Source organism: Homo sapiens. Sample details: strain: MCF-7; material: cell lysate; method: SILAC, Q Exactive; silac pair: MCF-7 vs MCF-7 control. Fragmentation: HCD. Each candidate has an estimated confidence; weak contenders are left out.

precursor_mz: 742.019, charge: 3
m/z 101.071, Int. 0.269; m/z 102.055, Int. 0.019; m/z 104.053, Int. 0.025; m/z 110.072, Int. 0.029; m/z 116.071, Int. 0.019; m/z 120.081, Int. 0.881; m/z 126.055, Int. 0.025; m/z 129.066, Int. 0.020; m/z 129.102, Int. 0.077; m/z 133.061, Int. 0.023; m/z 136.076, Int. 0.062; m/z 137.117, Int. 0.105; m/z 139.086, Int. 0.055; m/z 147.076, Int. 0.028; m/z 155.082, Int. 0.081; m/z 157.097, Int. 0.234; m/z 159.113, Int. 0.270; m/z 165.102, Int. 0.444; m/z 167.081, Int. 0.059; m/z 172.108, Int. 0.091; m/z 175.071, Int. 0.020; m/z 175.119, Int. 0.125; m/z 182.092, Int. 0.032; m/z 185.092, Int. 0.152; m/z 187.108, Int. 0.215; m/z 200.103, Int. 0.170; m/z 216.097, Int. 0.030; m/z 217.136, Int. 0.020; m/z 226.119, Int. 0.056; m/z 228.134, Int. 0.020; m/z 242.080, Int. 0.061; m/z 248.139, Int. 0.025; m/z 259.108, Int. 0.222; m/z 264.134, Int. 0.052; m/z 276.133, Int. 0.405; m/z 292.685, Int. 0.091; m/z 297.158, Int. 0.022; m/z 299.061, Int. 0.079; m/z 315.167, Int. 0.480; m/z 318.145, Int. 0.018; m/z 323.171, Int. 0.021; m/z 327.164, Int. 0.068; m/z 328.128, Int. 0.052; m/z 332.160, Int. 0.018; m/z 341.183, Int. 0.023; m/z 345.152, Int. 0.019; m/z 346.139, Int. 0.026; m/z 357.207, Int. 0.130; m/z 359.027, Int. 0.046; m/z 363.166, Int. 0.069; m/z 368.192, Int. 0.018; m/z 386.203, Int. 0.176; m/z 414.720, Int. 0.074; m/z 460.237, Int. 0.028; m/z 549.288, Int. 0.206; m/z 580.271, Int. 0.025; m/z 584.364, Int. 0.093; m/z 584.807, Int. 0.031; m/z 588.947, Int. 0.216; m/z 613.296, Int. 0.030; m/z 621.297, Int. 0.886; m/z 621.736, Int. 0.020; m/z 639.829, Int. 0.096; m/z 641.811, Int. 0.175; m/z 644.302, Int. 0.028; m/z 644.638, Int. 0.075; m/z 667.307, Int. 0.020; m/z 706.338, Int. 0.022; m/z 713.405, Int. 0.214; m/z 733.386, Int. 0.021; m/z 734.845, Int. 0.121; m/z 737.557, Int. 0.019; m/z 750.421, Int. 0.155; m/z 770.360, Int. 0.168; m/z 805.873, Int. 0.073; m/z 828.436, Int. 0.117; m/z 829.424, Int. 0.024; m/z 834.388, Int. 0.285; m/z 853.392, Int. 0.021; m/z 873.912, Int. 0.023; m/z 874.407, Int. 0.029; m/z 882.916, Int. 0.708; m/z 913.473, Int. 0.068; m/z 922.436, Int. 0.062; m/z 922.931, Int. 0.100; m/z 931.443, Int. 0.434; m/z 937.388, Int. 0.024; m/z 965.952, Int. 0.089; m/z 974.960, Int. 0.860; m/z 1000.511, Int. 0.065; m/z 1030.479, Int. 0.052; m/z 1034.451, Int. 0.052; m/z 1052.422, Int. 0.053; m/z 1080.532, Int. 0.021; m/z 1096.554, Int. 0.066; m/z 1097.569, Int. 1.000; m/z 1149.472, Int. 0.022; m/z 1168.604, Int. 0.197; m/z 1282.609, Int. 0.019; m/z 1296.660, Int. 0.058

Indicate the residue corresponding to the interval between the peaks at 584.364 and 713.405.
That is a gap of 129.041, so it matches glutamate (E) (residue mass 129.043).

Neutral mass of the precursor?
Taking the proton mass 1.00728 off the m/z and then multiplying by 3 gives 2223.035 Da.

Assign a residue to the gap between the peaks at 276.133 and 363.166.
The peaks are 87.033 apart, matching serine (S) with residue mass 87.032.

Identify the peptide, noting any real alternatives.
FQSPPGAAGEGPGGADDEGPVRR, confident, 99%

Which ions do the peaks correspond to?
175.12 -> y(1), 584.36 -> y(5), 292.69 -> y(5)^2, 713.41 -> y(6), 357.21 -> y(6)^2, 828.44 -> y(7), 414.72 -> y(7)^2, 613.30 -> y(12)^2, 1282.61 -> y(13), 641.81 -> y(13)^2, 706.34 -> y(14)^2, 734.85 -> y(15)^2, 770.36 -> y(16)^2, 805.87 -> y(17)^2, 834.39 -> y(18)^2, 882.92 -> y(19)^2, 931.44 -> y(20)^2, 621.30 -> y(20)^3, 974.96 -> y(21)^2, 276.13 -> b(2), 363.17 -> b(3), 873.91 -> y(19)-H2O^2, 874.41 -> y(19)-NH3^2, 922.44 -> y(20)-H2O^2, 922.93 -> y(20)-NH3^2, 965.95 -> y(21)-H2O^2, 1030.48 -> y(22)-NH3^2, 259.11 -> b(2)-NH3, 345.15 -> b(3)-H2O, 346.14 -> b(3)-NH3, 248.14 -> a(2), 129.07 -> internal-GA, 155.08 -> internal-PG, 157.10 -> internal-SP-CO, 167.08 -> internal-SP-H2O, 185.09 -> internal-SP, 200.10 -> internal-GAA, 216.10 -> internal-QS, 226.12 -> internal-PGA, 297.16 -> internal-PGAA, 323.17 -> internal-PPGA, 101.07 -> imm(Q), 102.06 -> imm(E), 120.08 -> imm(F)